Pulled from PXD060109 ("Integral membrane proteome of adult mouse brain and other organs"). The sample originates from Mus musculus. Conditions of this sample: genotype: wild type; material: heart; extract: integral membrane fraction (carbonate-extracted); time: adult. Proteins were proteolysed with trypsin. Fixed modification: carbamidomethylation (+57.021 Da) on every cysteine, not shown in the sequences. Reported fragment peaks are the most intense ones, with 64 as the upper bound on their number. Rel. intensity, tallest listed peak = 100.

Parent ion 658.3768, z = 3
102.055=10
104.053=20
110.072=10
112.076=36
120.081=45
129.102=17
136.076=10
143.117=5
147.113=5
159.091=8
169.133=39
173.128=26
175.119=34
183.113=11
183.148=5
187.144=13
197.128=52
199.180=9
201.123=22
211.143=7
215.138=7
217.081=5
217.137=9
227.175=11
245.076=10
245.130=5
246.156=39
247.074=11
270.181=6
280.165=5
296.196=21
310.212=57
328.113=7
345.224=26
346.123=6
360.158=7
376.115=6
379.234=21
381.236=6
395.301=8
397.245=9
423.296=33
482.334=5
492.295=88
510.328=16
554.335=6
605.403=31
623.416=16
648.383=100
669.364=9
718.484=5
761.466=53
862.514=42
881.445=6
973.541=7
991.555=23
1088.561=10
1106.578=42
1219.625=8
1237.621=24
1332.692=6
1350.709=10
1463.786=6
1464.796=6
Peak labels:
ion	m/z
y5	648.383
y4	492.295
int LPV	310.212
y6	761.466
int PV	197.128
imm(F)	120.081
y7	862.514
y9	1106.578
int PV-CO	169.133
y2	246.156
y1	175.119
int LPVI	423.296
b6-H2O	605.403
y3	345.224
a2	173.128
y10	1237.621
y8	991.555
b2	201.123
b3-H2O	296.196
imm(M)	104.053
b5	510.328
b6	623.416
int TL-CO	187.144
int IL	227.175
int MD	247.074
b2-H2O	183.113
y11	1350.709
y9-H2O	1088.561
int DE	245.076
imm(E)	102.055
int SLPV	397.245
int PVILMD	669.364
int LM-CO	217.137
int IL-CO	199.180
y10-H2O	1219.625
int LP	211.143
y8-H2O	973.541
int LMD	360.158
int TL	215.138
int DET-H2O	328.113
int MDE	376.115
y6 2+	381.236
int PVILM	554.335
b13-NH3	1464.796
int DET	346.123
y11-H2O	1332.692
int LK[Formyl]	270.181
y12	1463.786
int LM	245.130
b7-H2O	718.484
int DE-CO	217.081
a5	482.334
int LP-CO	183.148
Putative peptide: ISLPVILMDETLK[Formyl]FVAR
Probability correct: 0.90
Also possible: nothing close
Mods: formylation on K13 | Molecular formula: C91H153N21O25S | Theoretical neutral mass: 1972.1067 Da | Precursor error: +0.9 ppm | Intensity explained: 89% | Bonds covered: 13 of 16 | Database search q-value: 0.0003 | Protein match: Sarcoplasmic/endoplasmic reticulum calcium ATPase 2 (Atp2a2, O55143) | Residues: 972-988 | Protein's organism: Mus musculus | Precursor neutral mass: 1972.109 Da